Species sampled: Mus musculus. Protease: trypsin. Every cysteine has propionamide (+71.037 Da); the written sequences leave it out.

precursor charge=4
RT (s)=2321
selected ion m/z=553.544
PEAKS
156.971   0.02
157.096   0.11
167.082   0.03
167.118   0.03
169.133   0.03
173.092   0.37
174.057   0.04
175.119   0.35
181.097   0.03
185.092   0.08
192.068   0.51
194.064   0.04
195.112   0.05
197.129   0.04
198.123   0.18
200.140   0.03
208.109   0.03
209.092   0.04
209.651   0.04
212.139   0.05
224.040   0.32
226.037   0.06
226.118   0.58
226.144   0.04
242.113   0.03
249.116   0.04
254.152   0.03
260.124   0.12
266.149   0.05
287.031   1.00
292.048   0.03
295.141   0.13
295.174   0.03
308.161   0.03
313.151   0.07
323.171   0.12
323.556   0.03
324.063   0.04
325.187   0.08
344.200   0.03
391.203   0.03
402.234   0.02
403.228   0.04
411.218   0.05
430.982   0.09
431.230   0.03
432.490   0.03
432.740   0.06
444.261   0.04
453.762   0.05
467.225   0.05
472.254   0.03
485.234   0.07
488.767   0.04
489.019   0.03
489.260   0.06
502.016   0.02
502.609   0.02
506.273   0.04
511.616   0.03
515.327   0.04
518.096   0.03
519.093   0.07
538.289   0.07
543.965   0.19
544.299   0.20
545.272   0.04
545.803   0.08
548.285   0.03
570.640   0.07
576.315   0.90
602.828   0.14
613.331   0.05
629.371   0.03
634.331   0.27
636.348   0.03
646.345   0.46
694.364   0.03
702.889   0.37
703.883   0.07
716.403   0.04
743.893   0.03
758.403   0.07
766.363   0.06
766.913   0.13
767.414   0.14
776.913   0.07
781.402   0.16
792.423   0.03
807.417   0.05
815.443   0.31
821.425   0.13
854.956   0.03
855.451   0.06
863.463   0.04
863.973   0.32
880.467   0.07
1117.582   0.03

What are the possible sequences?
  TASPQPPQLSNLRPPSHIDR (secure)

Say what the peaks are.
175.12 (y1) | 403.23 (y3) | 821.43 (y7) | 411.22 (y7^2) | 489.26 (y8^2) | 545.80 (y9^2) | 602.83 (y10^2) | 646.35 (y11^2) | 431.23 (y11^3) | 702.89 (y12^2) | 766.91 (y13^2) | 511.62 (y13^3) | 815.44 (y14^2) | 543.97 (y14^3) | 863.97 (y15^2) | 576.32 (y15^3) | 488.77 (y17^4) | 173.09 (b2) | 260.12 (b3) | 485.23 (b5) | 758.40 (y13-17^2) | 854.96 (y15-18^2) | 855.45 (y15-17^2) | 242.11 (b3-18) | 467.23 (b5-18) | 157.10 (internal SP-28) | 167.08 (internal SP-18) | 167.12 (internal PP-28) | 185.09 (internal SP) | 195.11 (internal PP) | 198.12 (internal PQ-28) | 226.12 (internal PQ) | 295.14 (internal SPQ-18) | 313.15 (internal SPQ) | 323.17 (internal PQP) | 548.29 (internal PQPPQ) | 489.02 (y17^4 13C) | 544.30 (y14^3 13C) | 767.41 (y13^2 13C)